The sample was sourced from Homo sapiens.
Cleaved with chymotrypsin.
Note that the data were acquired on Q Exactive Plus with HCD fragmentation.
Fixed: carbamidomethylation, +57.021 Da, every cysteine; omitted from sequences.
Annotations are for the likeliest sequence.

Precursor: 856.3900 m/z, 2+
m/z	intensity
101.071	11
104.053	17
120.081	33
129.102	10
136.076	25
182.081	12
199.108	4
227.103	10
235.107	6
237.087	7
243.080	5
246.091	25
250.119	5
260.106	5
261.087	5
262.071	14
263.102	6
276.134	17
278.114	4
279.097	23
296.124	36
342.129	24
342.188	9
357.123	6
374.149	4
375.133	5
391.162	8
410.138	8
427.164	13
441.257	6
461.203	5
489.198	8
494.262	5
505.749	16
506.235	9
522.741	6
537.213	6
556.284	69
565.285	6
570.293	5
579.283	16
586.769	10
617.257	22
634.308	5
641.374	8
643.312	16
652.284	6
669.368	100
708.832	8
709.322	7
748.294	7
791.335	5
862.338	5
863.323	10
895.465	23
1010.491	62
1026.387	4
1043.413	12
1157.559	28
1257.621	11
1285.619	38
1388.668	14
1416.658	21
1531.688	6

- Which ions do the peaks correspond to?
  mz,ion
182.081,y_1+ +Y
296.124,y_2+ +N
427.164,y_3+ +M
1043.413,y_8+
342.188,b_3+ +GQR
441.257,b_4+ +V
556.284,b_5+ +D
669.368,b_6+ +L
895.465,b_8+ +PE
1010.491,b_9+ +D
505.749,b_9++
1157.559,b_10+ +F
579.283,b_10++
1285.619,b_11+ +Q
643.312,b_11++
1416.658,b_12+ +M
708.832,b_12++
278.114,y_2-H2O+
279.097,y_2-NH3+
410.138,y_3-NH3+
537.213,y_4-H2O+
1026.387,y_8-NH3+
634.308,b_11-H2O++
641.374,a_6+
1257.621,a_11+
1388.668,a_12+
199.108,internal PE-CO
227.103,internal PE
235.107,internal DF-CO
246.091,internal MN
260.106,internal QM
263.102,internal DF
276.134,internal FQ
342.129,internal PED
374.149,internal QMN
391.162,internal DFQ
489.198,internal PEDF
617.257,internal PEDFQ
748.294,internal PEDFQM
101.071,immonium Q
104.053,immonium M
120.081,immonium F
136.076,immonium Y

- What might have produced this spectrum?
  GQRVDLPEDFQMNY
Match probability: 0.99

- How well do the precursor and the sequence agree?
  Theoretical m/z 856.3909; mass error -1.0 ppm.